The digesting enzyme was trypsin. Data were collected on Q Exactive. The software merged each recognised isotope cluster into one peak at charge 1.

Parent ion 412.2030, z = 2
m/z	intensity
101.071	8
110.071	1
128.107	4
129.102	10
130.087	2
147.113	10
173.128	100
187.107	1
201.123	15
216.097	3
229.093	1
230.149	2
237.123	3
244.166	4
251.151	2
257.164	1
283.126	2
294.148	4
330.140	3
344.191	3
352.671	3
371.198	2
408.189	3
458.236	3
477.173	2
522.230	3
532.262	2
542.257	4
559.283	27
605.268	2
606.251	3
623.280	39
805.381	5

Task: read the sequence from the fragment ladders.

The precursor ion (m/z 412.2030, charge 2+) has a neutral mass of 822.391 Da.

y series | from C-terminus | start H2O + H+ (19.018):
y1 147.113: +128.095 = K
y2 294.148: +147.035 = M(+15.99)
y3 408.189: +114.041 = N
y4 522.230: +114.041 = N
y5 623.280: +101.050 = T
Delta mass, final y ion to intact peptide (MH+): 200.12 = perhaps L/I + S, or T + V (order unknown)

From these steps alone: <200.12>TNNM[Oxidation]K.

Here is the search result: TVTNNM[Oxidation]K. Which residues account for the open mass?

TV weighs 200.116, for the gap of 200.12.
Its calculated mass is 822.391 Da, and the precursor gives 822.391.

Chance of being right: 99%
Ion assignments: 129.102 is y1-H2O, 130.087 is y1-NH3, 147.113 is y1, 173.128 is a2, 201.123 is b2, 216.097 is int. TN, 229.093 is int. NN, 230.149 is y2-CH4SO, 294.148 is y2, 330.140 is int. TNN, 344.191 is y3-CH4SO, 352.671 is y6-H2O++, 408.189 is y3, 458.236 is y4-CH4SO, 477.173 is int. TNNM[Oxidation], 522.230 is y4, 559.283 is y5-CH4SO, 605.268 is y5-H2O, 606.251 is y5-NH3, 623.280 is y5